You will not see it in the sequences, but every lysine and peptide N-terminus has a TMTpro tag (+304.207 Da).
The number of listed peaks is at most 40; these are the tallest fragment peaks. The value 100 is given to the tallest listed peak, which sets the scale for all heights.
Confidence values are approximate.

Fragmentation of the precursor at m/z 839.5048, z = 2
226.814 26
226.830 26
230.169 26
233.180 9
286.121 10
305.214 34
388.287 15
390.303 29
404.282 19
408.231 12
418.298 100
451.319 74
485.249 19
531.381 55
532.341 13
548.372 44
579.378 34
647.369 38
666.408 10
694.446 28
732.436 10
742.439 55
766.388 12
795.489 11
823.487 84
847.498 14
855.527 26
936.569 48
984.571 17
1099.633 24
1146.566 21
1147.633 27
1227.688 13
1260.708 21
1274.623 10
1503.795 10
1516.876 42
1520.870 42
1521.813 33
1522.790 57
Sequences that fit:
1. LIYEIYQK - 0.99
Modified residues: only the fixed ones
Theoretical neutral mass: 1676.9998 Da
Cleavages seen: 7 of 7
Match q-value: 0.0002
From protein: Uncharacterized protein (Bd0319, Q6MQY3)
Protein positions: 138-145
Organism: Bdellovibrio bacteriovorus
Neutral mass: 1676.995 Da
Order taken from the database: none
Assigned peaks: 305.214 = intact tag; 390.303 = a1; 418.298 = b1; 451.319 = y1; 531.381 = b2; 579.378 = y2; 694.446 = b3; 742.439 = y3; 795.489 = a4; 823.487 = b4; 855.527 = y4; 936.569 = b5; 984.571 = y5; 1099.633 = b6; 1147.633 = y6; 1227.688 = b7; 1260.708 = y7

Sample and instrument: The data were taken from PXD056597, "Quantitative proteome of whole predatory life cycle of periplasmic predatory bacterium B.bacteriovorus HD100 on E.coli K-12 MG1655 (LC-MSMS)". The sample derives from Bdellovibrio bacteriovorus HD100. The proteins underwent trypsin digestion. The data come from Orbitrap Fusion Lumos.